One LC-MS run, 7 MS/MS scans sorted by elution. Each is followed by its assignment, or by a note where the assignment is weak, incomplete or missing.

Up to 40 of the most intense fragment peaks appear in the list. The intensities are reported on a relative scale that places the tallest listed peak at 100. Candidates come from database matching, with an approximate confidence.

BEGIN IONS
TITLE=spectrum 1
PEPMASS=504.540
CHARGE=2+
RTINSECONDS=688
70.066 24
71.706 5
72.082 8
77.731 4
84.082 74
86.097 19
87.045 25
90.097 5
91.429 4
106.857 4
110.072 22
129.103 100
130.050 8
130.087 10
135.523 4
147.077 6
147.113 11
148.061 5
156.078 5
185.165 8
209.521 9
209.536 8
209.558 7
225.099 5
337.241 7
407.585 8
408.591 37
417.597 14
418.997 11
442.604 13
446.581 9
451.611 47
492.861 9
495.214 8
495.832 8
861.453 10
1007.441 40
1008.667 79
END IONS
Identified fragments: no ion series assigned
Best match: unidentified
Precursor neutral mass: 1007.065 Da

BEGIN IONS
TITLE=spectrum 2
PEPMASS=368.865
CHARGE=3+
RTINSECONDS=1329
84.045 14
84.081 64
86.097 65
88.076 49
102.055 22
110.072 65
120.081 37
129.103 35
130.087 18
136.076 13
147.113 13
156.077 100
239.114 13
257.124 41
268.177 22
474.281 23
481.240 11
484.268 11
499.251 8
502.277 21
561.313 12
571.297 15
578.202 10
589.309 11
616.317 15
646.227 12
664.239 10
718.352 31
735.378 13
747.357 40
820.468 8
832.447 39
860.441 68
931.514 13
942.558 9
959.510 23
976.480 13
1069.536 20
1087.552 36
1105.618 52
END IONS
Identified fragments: 156.077 (y1+), 257.124 (y2+), 499.251 (y4+), 976.480 (y8+), 735.378 (b6+), 239.114 (y2-H2O+), 481.240 (y4-H2O+), 268.177 (b2-NH3+), 502.277 (b4-NH3+), 589.309 (b5-NH3+), 718.352 (b6-NH3+), 84.045 (Imm-E-H2O), 84.081 (Imm-K-NH3), 86.097 (Imm-L/I), 102.055 (Imm-E), 110.072 (Imm-H), 120.081 (Imm-F)
Best match: KRFSSEITH, 99%
Protein match: E3 ubiquitin-protein ligase UBR2 (UBR2, Q8IWV8)
Precursor neutral mass: 1103.573 Da

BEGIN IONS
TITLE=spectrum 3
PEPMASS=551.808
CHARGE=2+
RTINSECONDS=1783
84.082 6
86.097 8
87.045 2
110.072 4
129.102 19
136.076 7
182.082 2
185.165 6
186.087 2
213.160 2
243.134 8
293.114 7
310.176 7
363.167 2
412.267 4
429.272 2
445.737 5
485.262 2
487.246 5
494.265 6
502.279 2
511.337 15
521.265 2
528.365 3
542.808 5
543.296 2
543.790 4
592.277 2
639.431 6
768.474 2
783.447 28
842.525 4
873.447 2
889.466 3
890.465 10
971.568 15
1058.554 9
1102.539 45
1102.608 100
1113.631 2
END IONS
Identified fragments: 592.277 (y5+), 412.267 (b4+), 511.337 (b5+), 639.431 (b6+), 768.474 (b7+), 543.296 (p-NH3++), 1102.608 (p+), 84.082 (Imm-K-NH3)
Best match: GRVVVKEGQM, 85%; other, 15%
Protein match: Myosin light chain kinase, smooth muscle (MYLK, Q15746)
Precursor neutral mass: 1101.601 Da

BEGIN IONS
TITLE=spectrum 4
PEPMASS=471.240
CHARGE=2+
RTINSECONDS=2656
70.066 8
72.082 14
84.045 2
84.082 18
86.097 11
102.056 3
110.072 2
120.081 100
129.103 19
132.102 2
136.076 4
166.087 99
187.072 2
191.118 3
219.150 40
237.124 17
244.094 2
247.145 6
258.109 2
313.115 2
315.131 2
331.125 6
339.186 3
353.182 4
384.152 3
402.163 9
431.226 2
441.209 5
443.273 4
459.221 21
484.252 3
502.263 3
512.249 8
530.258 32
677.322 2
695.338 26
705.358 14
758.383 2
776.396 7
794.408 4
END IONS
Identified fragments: 166.087 (y1+), 237.124 (y2+), 695.338 (y7+), 794.408 (y8+), 247.145 (b2+), 705.358 (b7+), 353.182 (b7++), 776.396 (b8+), 677.322 (y7-H2O+), 502.263 (b5-NH3+), 758.383 (b8-H2O+), 219.150 (a2+), 187.072 (int GE), 244.094 (int GGE), 258.109 (int GEA), 315.131 (int GGEA), 331.125 (int SGGE), 72.082 (Imm-V), 84.045 (Imm-E-H2O), 84.082 (Imm-K-NH3), 102.056 (Imm-E), 120.081 (Imm-F)
Best match: FVKSGGEAF, 75%; other, 25%
Precursor neutral mass: 940.465 Da

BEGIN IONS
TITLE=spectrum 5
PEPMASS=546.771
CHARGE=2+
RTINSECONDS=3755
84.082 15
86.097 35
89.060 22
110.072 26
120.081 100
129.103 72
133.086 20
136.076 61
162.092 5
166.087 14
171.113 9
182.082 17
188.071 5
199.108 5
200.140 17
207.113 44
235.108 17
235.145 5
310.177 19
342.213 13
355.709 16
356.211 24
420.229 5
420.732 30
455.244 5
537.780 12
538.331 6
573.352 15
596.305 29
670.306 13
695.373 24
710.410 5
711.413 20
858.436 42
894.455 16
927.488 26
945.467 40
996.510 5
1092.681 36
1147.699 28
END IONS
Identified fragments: 596.305 (y5+), 695.373 (y6+), 858.436 (y7+), 945.467 (y8+), 235.108 (b2+), 129.103 (y1-H2O+), 207.113 (a2+), 84.082 (Imm-K-NH3), 120.081 (Imm-F), 136.076 (Imm-Y)
Best match: FSYVNSFTK, 95%
Protein match: Centrosomal protein of 128 kDa (CEP128, Q6ZU80)
Precursor neutral mass: 1091.527 Da

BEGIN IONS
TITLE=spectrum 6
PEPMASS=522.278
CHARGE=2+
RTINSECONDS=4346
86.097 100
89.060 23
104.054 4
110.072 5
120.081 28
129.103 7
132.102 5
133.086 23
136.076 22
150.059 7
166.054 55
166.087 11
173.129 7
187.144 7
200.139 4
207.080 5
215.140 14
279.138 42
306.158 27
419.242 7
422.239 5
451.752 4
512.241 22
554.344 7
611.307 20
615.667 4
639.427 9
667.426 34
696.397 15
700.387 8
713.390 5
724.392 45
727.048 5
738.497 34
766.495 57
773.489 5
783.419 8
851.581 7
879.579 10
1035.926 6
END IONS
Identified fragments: 150.059 (y1+), 207.080 (y2+), 512.241 (b4+), 611.307 (b5+), 306.158 (b5++), 724.392 (b6+), 419.242 (b7++), 696.397 (a6+), 86.097 (Imm-L/I), 104.054 (Imm-M), 110.072 (Imm-H)
Best match: SRMHVLLGM, 90%
Protein match: Tyrosine-protein kinase BAZ1B (BAZ1B, Q9UIG0)
Precursor neutral mass: 1042.541 Da

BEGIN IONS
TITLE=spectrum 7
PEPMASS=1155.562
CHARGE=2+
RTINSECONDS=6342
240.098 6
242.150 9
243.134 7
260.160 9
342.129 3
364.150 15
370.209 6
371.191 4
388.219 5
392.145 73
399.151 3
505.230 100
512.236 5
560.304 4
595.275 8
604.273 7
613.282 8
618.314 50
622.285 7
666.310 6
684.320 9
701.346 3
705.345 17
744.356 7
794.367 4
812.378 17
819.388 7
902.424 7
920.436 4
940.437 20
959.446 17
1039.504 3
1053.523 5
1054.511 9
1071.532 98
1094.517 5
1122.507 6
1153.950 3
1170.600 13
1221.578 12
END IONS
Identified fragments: 260.160 (y2+), 388.219 (y3+), 560.304 (y5+), 1071.532 (y10+), 1170.600 (y11+), 392.145 (b3+), 505.230 (b4+), 618.314 (b5+), 705.345 (b6+), 819.388 (b8+), 920.436 (b9+), 242.150 (y2-H2O+), 243.134 (y2-NH3+), 370.209 (y3-H2O+), 371.191 (y3-NH3+), 1053.523 (y10-H2O+), 1054.511 (y10-NH3+), 744.356 (b7-H2O+), 902.424 (b9-H2O+), 959.446 (b10-H2O+), 1122.507 (b11-H2O+), 1221.578 (b12-H2O+), 364.150 (a3+), 342.129 (int PED), 399.151 (int PEDG), 512.236 (int PEDGL), 613.282 (int PEDGLT)
Best match: [+42.0106]-ADYLISGGTGYVPEDGLTAQQL, 99%
Protein match: Inosine-5'-monophosphate dehydrogenase 1 (IMPDH1, P20839)
Precursor neutral mass: 2309.109 Da

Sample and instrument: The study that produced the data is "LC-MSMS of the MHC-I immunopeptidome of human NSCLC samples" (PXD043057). The sample originates from Homo sapiens. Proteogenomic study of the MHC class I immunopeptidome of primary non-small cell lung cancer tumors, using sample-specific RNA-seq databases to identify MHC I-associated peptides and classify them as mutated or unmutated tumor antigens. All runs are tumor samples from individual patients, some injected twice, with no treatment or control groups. Sample details: material: lung tumor tissue; clinical group: non-small cell lung carcinoma; extract: MHC class I immunoprecipitation (W6/32), eluted peptides. The experiment did not involve protease digestion of the sample. The mass spectrometer was orbitrap.